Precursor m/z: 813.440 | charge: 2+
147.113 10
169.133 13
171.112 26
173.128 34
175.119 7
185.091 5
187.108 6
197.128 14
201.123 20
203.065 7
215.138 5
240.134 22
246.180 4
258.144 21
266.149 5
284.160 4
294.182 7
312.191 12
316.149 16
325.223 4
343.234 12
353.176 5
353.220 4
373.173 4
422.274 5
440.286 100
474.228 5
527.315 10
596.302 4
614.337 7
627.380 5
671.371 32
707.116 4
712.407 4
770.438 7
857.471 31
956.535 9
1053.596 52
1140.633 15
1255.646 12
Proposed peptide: AVSLDSPVSVGSSPPVK
How sure: 99%
Next best: none found
Mods: none
Elemental formula: C71H120N18O25
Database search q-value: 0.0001
Taxon: Homo sapiens
Observed mass: 1624.865 Da
Residues whose order the peaks leave open: A1-V2, G11-S12
Ions assigned:
m/z 147.11: y1
m/z 169.13: internal PV-CO
m/z 171.11: b2
m/z 173.13: internal SL-CO
m/z 185.09: internal SP
m/z 187.11: internal VS
m/z 197.13: internal PV
m/z 201.12: internal SL
m/z 203.07: internal DS
m/z 240.13: b3-H2O
m/z 246.18: y2
m/z 258.14: b3
m/z 266.15: internal SPV-H2O
m/z 284.16: internal SPV
m/z 294.18: internal PPV
m/z 316.15: internal SLD
m/z 325.22: y3-H2O
m/z 343.23: y3
m/z 353.22: b4-H2O
m/z 422.27: y4-H2O
m/z 440.29: y4
m/z 527.32: y5
m/z 671.37: y7
m/z 770.44: y8
m/z 857.47: y9
m/z 956.54: y10
m/z 1053.60: y11
m/z 1140.63: y12
m/z 1255.65: y13

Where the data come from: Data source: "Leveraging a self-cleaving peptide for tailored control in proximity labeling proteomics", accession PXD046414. Biological source: Homo sapiens. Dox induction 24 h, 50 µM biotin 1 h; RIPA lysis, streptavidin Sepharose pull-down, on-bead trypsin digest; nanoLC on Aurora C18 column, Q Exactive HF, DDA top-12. The proteins underwent trypsin digestion. Run on Q Exactive HF. Processing: isotope clusters collapsed and converted to charge 1; other peaks left as measured.